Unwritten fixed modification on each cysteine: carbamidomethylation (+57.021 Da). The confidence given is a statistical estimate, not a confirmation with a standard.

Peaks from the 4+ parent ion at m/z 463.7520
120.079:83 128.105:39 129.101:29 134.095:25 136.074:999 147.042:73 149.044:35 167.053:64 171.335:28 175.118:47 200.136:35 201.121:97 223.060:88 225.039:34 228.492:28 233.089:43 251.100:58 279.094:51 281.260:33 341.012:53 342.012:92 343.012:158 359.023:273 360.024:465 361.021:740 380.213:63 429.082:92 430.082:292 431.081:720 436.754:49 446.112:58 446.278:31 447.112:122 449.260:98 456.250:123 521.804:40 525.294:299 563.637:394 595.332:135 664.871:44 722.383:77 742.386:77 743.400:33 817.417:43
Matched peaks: {"175.118": "y1 +R", "456.250": "y4 +PSP", "380.213": "y6++ +FR", "436.754": "y7++ +I", "521.804": "y9++ +GI", "595.332": "y10++ +F", "449.260": "y11+++ +R", "525.294": "y13+++ +LD", "563.637": "y14+++ +D", "279.094": "b2 +YD", "742.386": "y6-NH3", "664.871": "y11-NH3++", "722.383": "y12-NH3++", "251.100": "a2", "120.079": "imm. F", "136.074": "imm. Y"}
Interpretation: YDLDRFGIIFRPSPR 0.99
Chemical formula: C86H130N24O22
Precursor mass error: -0.1 ppm
Organism: Arabidopsis thaliana
Residues whose order the peaks leave open: L3-D4, G7-I8, F10-R11, P12-P14

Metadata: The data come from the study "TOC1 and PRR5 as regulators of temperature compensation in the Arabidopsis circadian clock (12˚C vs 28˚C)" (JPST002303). The sample analysed here came from Arabidopsis thaliana. Protein cleavage by trypsin. Data were collected with HCD fragmentation on Orbitrap Exploris 480.